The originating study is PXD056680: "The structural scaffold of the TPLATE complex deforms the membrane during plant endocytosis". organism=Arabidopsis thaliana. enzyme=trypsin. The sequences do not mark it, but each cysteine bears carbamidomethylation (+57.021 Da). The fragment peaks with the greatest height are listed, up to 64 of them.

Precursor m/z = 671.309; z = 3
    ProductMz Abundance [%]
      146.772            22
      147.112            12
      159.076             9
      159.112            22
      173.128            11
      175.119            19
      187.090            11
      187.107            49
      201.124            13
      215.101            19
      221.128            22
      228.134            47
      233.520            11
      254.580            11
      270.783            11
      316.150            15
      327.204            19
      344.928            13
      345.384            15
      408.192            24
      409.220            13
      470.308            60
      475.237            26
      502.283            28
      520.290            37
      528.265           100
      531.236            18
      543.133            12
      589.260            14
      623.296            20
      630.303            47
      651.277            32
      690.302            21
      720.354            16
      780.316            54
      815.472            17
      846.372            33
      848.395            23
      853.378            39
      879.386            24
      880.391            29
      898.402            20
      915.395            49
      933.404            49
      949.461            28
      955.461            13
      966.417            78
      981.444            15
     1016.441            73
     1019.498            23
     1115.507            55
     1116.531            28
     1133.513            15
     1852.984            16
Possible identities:
1. [Carbamyl]-RAEMVSESISVEDQTCK, probability 40%
Measured neutral mass: 2010.905 Da
Labelled peaks:
y1 147.112
internal VSE 316.150
y3 408.192
b4 531.236
b5 630.303
y5 651.277
y6 780.316
b7 846.372
b15++ 853.378
y7 879.386
y16-NH3++ 898.402
b8-H2O 915.395
b8 933.404
y8 966.417
b10-H2O 1115.507
b10 1133.513